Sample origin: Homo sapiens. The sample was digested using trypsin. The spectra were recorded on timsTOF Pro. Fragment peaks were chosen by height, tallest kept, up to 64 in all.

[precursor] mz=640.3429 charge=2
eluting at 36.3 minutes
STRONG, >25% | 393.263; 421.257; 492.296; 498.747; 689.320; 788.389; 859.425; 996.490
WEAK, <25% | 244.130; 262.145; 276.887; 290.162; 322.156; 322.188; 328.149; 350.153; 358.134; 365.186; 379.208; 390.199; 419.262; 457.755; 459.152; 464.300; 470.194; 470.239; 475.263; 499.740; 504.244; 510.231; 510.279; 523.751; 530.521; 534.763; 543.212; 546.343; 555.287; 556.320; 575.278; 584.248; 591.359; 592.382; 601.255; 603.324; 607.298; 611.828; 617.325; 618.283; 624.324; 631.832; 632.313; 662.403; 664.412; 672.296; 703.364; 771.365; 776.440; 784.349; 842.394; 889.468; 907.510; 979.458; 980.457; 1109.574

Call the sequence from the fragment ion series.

The precursor m/z of 640.3429 at charge 2+ translates to a neutral mass of 1278.671 Da.

y fragments, read from the C-terminus, starting with one water and one proton (19.018):
y2 262.145: +243.127 = a gap (could be D + K, or R + S, in either order)
y3 390.199: +128.054 = Q
y4 504.244: +114.045 = N
y5 618.283: +114.039 = N
y6 689.320: +71.037 = A
y7 788.389: +99.069 = V
y8 859.425: +71.036 = A
y9 996.490: +137.065 = H
y10 1109.574: +113.084 = L/I
Step from the last y ion to MH+: 170.10 = a gap (could be A + V, or G + L/I, in either order)

b series, N-terminal end first, starting from the mass of a proton (1.007):
b? 421.257: +420.250 = an open gap
b? 492.296: +71.039 = A
b? 591.359: +99.063 = V
b? 662.403: +71.044 = A
b? 776.440: +114.037 = N

Putting the steps together: <170.10>LHAVANNQ<243.127>. This is not a full sequence. Mass does not tell L from I, so L stands for either.

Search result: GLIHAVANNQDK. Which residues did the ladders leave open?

The gap of 170.10 is GL, calculated 170.106.
The gap of 243.127 is DK, calculated 243.122.
Calculated mass 1278.668 Da; observed 1278.671 Da.

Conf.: 0.99
Interpreted peaks:
  244.130 y_2-H2O
  262.145 y_2
  322.188 int(IHA)
  358.134 int(NQD)
  379.208 int(HAVA)
  390.199 y_3
  393.263 a_4
  421.257 b_4
  464.300 a_5
  492.296 b_5
  498.747 y_9(2+)
  504.244 y_4
  555.287 y_10(2+)
  591.359 b_6
  601.255 y_5-NH3
  603.324 y_11-NH3(2+)
  611.828 y_11(2+)
  618.283 y_5
  631.832 precursor-NH3(2+)
  662.403 b_7
  672.296 y_6-NH3
  689.320 y_6
  771.365 y_7-NH3
  776.440 b_8
  788.389 y_7
  842.394 y_8-NH3
  859.425 y_8
  979.458 y_9-NH3
  980.457 y_9-NH3 13C
  996.490 y_9
  1109.574 y_10